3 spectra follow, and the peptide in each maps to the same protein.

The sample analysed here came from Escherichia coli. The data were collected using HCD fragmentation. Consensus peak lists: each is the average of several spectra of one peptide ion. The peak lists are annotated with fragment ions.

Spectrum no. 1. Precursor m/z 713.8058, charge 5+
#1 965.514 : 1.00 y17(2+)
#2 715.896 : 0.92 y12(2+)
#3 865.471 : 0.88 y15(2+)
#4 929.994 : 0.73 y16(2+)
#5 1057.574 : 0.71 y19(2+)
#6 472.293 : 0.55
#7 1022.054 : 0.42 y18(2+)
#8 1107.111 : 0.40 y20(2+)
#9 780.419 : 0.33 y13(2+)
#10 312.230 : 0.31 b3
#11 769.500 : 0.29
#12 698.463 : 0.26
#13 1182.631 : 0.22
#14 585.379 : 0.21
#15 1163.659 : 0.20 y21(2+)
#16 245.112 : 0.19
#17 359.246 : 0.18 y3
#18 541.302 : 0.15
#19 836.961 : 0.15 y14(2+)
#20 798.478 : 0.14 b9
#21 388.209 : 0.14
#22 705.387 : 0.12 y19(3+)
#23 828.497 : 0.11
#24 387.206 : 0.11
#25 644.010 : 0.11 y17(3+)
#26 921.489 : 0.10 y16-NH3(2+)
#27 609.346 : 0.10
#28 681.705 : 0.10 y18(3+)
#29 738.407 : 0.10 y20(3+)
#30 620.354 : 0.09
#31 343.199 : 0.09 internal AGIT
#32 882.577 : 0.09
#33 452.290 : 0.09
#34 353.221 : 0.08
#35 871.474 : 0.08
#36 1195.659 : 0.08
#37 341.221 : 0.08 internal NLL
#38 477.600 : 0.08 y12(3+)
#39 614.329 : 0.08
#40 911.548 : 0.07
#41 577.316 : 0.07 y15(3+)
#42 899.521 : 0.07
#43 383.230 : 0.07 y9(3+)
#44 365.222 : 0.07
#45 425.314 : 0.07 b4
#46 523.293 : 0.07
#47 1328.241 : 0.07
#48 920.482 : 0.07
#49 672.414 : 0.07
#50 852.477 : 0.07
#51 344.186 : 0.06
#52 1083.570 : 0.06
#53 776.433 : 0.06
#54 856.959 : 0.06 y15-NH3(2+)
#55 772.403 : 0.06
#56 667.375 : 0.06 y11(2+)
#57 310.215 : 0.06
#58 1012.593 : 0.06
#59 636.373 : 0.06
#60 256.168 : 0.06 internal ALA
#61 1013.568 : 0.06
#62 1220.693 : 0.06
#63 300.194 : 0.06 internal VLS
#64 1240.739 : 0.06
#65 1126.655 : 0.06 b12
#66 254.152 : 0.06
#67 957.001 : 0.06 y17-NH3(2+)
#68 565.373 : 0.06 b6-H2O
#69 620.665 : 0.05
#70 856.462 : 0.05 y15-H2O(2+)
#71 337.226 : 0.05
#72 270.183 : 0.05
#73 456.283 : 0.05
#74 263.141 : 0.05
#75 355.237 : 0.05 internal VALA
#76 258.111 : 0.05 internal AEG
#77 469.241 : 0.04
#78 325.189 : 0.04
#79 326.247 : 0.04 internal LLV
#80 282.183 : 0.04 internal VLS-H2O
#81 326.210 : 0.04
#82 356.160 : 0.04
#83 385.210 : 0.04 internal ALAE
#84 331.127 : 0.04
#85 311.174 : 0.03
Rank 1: LVVLSASAGITNLLVALAEGLEPGERFEKLDAIR
Certainty: secure

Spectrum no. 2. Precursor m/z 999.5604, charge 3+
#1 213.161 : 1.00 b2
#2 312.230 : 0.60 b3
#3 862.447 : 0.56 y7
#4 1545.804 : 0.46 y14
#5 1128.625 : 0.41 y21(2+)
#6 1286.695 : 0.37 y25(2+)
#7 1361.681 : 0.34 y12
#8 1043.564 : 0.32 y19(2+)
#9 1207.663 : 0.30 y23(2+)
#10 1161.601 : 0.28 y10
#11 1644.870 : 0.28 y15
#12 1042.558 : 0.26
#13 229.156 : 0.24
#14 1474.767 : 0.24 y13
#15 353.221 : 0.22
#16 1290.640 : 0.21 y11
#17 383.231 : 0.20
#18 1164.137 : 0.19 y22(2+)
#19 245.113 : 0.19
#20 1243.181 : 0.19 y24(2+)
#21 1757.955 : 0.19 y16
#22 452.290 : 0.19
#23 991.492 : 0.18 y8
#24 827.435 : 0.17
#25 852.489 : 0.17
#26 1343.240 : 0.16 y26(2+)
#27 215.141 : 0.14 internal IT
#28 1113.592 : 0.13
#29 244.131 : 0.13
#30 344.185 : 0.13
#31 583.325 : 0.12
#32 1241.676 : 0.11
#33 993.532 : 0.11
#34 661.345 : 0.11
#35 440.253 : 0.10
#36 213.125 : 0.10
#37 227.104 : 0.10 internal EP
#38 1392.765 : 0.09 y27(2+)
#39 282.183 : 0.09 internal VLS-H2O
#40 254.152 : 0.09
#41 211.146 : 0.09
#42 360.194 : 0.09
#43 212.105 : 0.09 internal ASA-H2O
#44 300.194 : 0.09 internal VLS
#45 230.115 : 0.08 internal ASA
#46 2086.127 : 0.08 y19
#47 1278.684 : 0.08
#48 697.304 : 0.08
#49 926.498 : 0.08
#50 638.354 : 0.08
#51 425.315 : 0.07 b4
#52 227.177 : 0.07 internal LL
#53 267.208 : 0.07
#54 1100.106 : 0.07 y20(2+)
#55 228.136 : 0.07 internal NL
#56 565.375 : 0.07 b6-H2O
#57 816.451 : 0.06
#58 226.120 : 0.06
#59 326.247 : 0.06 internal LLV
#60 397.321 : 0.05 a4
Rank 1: LVVLSASAGITNLLVALAEGLEPGERFEK
Certainty: secure

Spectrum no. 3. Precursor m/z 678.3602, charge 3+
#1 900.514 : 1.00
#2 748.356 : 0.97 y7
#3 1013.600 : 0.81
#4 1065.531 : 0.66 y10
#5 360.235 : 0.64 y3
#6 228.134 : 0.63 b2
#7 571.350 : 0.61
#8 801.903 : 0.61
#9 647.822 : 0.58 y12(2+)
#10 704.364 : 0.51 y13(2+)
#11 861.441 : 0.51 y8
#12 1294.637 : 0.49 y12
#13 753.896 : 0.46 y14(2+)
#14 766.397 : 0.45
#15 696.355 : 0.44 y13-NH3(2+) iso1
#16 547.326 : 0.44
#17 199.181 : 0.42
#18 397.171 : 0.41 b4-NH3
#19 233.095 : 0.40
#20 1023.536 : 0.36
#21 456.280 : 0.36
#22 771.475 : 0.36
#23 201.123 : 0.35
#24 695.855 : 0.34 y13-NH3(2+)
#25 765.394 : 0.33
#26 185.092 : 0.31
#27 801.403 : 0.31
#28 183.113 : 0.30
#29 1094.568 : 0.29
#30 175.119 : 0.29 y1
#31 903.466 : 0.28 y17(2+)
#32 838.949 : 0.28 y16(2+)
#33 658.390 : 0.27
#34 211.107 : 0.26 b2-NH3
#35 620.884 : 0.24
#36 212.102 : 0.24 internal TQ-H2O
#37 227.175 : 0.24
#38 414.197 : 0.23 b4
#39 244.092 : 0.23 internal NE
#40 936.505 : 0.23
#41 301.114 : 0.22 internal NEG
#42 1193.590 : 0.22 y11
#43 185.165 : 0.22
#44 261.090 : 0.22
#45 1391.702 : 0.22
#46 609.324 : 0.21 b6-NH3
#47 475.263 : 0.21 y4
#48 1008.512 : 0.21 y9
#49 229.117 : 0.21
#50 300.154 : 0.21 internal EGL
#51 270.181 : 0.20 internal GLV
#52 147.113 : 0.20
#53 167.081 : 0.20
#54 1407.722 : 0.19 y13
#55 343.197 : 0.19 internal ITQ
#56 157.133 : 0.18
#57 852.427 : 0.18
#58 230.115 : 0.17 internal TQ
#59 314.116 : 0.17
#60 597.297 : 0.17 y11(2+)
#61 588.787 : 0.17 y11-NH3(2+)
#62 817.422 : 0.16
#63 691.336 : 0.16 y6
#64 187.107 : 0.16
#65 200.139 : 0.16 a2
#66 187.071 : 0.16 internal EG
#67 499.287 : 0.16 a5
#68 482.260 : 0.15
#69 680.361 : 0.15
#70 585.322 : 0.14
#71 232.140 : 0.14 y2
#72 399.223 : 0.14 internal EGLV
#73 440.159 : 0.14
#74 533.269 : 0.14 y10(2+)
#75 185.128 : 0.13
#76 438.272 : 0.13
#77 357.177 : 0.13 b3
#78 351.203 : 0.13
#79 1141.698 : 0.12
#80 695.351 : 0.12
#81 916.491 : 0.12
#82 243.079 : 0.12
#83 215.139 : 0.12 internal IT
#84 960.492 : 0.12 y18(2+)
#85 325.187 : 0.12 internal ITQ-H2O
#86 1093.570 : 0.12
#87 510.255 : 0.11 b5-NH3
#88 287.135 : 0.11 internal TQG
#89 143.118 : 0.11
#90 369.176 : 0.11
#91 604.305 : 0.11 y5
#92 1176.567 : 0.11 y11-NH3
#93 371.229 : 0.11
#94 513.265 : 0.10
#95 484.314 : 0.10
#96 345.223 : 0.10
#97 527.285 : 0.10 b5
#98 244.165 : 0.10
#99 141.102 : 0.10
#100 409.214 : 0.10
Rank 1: LNEGLVITQGFIGSEN(deam)KGR
Certainty: secure

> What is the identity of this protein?
Lysine-sensitive aspartokinase 3 (lysC, P08660).

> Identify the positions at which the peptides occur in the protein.
LVVLSASAGITNLLVALAEGLEPGERFEK (35-63), LVVLSASAGITNLLVALAEGLEPGERFEKLDAIR (35-68), LNEGLVITQGFIGSENKGR (174-192).

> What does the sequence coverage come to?
The protein has 449 residues and they cover 53 of them (12%).